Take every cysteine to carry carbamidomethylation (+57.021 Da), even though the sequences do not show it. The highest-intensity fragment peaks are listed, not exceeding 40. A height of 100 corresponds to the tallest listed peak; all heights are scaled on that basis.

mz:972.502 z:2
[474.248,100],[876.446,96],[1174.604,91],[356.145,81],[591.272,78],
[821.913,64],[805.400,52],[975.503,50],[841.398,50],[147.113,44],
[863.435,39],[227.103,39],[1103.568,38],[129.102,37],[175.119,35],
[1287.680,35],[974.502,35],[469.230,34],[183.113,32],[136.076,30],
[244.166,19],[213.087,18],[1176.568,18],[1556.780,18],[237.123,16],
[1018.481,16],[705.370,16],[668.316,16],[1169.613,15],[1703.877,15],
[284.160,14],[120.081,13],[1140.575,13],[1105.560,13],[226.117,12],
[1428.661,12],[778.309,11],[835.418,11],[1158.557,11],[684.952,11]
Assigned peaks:
m/z 147.113: y1+ +K
m/z 591.272: y6+
m/z 805.400: y8+ +TI
m/z 876.446: y9+ +A
m/z 975.503: y10+ +V
m/z 1103.568: y11+ +Q
m/z 1174.604: y12+ +A
m/z 1287.680: y13+ +I
m/z 821.913: y16++ +PEE
m/z 129.102: y1-H2O+
m/z 863.435: y17-H2O++
m/z 183.113: b2-H2O+
m/z 284.160: b3-H2O+
m/z 227.103: internal PE
m/z 356.145: internal PEE
m/z 469.230: internal PEEI
Match: VTTPEEIAQVATISANGDK (99%)
PTMs: none; Intensity explained: 61%; Bond coverage: 9 of 18; Source protein: 60 kDa heat shock protein, mitochondrial (HSPD1, P10809); Organism: Homo sapiens; Observed mass: 1942.989 Da; Residues the ladder does not order: V1-T3, P4-E6, T12-I13, S14-D18

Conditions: Sample from Homo sapiens. The sample: material: cell line; strain: OVISE. Fragmentation: HCD.